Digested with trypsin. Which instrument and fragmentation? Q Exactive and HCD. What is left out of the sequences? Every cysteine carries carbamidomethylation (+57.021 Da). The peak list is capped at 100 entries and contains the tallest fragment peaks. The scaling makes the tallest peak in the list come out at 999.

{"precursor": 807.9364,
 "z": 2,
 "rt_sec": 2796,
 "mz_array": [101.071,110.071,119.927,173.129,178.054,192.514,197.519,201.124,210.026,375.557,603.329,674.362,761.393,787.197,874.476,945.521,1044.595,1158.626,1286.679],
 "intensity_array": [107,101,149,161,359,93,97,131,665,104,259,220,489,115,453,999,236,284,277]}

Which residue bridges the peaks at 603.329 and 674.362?
A residue mass of 71.037, that of alanine (A), matches the observed gap of 71.033.

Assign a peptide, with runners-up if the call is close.
SLQQNVALSAPIMSR - high

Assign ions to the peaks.
101.071: immonium Q
173.129: a2
201.124: b2
603.329: y5
674.362: y6
761.393: y7
874.476: y8
945.521: y9
1044.595: y10
1158.626: y11
1286.679: y12

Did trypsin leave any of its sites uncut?
None.

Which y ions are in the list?
y5, y6, y7, y8, y9, y10, y11 and y12.